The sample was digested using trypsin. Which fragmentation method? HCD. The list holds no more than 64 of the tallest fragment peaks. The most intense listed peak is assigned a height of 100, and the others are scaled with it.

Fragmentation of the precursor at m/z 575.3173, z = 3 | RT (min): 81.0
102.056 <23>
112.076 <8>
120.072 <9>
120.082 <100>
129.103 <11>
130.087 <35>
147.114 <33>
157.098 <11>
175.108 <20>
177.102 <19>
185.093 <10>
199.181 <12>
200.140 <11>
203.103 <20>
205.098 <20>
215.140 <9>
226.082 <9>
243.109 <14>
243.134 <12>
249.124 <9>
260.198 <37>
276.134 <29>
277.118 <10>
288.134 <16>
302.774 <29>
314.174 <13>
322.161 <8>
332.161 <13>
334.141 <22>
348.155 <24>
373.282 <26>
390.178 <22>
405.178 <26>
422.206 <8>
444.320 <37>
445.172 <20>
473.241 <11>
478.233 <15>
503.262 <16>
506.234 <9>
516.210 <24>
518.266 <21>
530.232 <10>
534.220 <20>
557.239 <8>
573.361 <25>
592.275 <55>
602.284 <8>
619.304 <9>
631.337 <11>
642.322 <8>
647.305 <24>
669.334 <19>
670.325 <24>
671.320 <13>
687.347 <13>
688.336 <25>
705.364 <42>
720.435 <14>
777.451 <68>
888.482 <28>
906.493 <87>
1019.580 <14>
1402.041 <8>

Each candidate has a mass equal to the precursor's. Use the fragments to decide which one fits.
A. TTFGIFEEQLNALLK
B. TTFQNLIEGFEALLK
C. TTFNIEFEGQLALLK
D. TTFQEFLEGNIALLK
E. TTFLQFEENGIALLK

B = TTFQNLIEGFEALLK. Number of matched b and y ions: 5 for A, 13 for B, 5 for C, 6 for D and 6 for E.

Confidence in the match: confident
Peaks accounted for: immonium F (120.08), y8 (906.49), y7 (777.45), b5 (592.28), b6 (705.36), y2 (260.20), y4 (444.32), y1-17 (130.09), y1 (147.11), int(FQ) (276.13), y8-18 (888.48), int(GFEA) (405.18), y3 (373.28), y5 (573.36), b6-17 (688.34), int(FEA) (348.16), immonium E (102.06), int(FQN) (390.18), int(EGF) (334.14), a2 (175.11), b2 (203.10), int(GF) (205.10), int(GF-28) (177.10), int(FQNL) (503.26), b4 (478.23), y6 (720.44), y9 (1019.58), int(QN) (243.11), b6-18 (687.35), b3-18 (332.16), int(EAL) (314.17), int(IE) (243.13), y1-18 (129.10), b2-18 (185.09), int(FE) (277.12), int(IE-28) (215.14), int(TF) (249.12)